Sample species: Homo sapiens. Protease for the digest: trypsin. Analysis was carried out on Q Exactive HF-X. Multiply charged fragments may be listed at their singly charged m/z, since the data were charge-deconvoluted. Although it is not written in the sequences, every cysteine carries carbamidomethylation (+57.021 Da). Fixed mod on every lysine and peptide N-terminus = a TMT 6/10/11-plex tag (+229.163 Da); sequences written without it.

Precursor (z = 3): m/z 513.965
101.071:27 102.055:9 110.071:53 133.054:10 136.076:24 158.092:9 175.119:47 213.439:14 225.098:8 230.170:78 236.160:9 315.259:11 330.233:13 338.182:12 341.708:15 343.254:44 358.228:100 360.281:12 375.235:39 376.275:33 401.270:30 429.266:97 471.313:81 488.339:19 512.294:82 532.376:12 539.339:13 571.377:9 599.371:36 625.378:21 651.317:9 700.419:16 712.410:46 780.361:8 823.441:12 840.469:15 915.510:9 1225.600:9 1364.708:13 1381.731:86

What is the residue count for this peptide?
11 residues.

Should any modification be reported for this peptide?
No modifications to list.

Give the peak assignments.
101.07: imm. Q, 110.07: imm. H, 158.09: y1-17, 175.12: y1, 225.10: int. HS, 230.17: whole tag, 315.26: a1, 338.18: int. SLH, 343.25: b1, 375.24: y3, 471.31: b2, 512.29: y4, 571.38: a3, 599.37: b3, 625.38: y5, 700.42: b4, 712.41: y6, 823.44: y7-17, 840.47: y7, 915.51: b6

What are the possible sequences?
LQQTQSLHSLR (firm, 99%)

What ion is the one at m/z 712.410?
Ion y6 is the peak at m/z 712.410: the last 6 residues (SLHSLR), charge 1+.

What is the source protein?
DNA fragmentation factor subunit alpha (DFFA, O00273), residues 297 to 307.

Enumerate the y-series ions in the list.
y1, y3, y4, y5, y6 and y7.